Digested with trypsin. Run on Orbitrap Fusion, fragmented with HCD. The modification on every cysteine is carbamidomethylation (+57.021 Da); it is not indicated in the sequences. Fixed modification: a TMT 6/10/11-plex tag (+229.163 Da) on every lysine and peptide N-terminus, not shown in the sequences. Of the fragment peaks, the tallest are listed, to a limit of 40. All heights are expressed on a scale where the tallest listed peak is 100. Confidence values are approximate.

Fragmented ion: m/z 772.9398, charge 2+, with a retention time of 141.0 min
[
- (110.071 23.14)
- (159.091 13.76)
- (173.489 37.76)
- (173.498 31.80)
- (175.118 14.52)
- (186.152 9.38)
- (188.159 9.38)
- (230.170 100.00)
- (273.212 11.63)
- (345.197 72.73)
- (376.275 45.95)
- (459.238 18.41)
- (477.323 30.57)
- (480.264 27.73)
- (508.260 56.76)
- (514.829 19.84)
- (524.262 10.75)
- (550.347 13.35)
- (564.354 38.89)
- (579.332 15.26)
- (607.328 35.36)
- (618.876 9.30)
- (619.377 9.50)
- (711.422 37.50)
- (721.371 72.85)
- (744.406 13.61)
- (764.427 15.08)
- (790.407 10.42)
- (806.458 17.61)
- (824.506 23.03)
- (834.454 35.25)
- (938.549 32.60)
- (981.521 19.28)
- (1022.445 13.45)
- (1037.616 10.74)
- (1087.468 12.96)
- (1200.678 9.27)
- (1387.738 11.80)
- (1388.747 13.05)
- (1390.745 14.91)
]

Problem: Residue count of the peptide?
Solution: Length: 9 residues.

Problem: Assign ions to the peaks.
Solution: 376.275 (y1), 477.323 (y2), 564.354 (y3), 711.422 (y4), 824.506 (y5), 938.549 (y6), 1037.616 (y7), 1200.678 (y8), 345.197 (b1), 508.260 (b2), 607.328 (b3), 721.371 (b4), 834.454 (b5), 981.521 (b6), 480.264 (a2), 579.332 (a3), 806.458 (a5), 764.427 (p-NH3^2+), 230.170 (intact tag)

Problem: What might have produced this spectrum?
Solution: DYVNLFSTK, 0.99

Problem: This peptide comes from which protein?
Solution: LIM domain binding 3 (LDB3, A0A8D1NJ73), residues 716 to 724; the same sequence is also encoded elsewhere (other genes: 5).